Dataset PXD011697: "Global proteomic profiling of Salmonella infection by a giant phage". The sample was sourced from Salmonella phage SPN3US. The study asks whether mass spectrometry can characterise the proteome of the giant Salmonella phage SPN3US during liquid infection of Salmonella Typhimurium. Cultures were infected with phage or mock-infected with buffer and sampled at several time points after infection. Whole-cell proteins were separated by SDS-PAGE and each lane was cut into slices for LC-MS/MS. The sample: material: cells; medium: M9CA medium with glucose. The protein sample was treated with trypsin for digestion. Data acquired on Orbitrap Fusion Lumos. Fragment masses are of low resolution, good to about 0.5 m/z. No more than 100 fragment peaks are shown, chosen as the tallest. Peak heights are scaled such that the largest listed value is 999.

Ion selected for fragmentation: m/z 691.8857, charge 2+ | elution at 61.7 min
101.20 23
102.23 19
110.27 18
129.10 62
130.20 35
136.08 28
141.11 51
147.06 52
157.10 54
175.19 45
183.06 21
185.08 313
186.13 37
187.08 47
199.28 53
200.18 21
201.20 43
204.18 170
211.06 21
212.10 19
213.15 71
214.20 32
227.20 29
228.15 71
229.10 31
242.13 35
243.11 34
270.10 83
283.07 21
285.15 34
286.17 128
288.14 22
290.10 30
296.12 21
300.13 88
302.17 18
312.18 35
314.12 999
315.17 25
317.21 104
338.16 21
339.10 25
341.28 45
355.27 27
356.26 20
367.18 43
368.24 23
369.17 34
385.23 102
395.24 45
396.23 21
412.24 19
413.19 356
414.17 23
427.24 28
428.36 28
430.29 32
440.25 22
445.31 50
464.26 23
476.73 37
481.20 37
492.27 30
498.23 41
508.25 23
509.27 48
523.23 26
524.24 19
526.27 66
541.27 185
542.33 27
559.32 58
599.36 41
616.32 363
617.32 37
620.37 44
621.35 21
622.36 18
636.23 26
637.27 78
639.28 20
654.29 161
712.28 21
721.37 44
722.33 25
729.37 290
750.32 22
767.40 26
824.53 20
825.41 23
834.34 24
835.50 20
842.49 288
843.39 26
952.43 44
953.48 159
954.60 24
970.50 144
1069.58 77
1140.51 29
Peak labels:
  314.12 b3
  616.32 y6
  413.19 b4
  185.08 b2
  729.37 y7
  842.49 y8
  541.27 b5
  204.18 y2
  654.29 b6
  953.48 y9-NH3
  970.50 y9
  286.17 a3
  317.21 y3
  385.23 a4
  300.13 y3-NH3
  637.27 b6-NH3
  1069.58 y10
  129.10 y1-H2O
  559.32 y5
  157.10 a2
  147.06 y1
  445.31 y4
  187.08 y2-NH3
  395.24 b4-H2O
  617.32 y6 M+1
  427.24 y4-H2O
  843.39 y8 M+1
  636.23 b6-H2O
  767.40 b7
  523.23 b5-H2O
  954.60 y9-NH3 M+1
  414.17 b4 M+1
  750.32 b7-NH3
  296.12 b3-H2O
Call: (+26)-TGEVQLLGNQIGK - 75%
Measured neutral mass: 1381.757 Da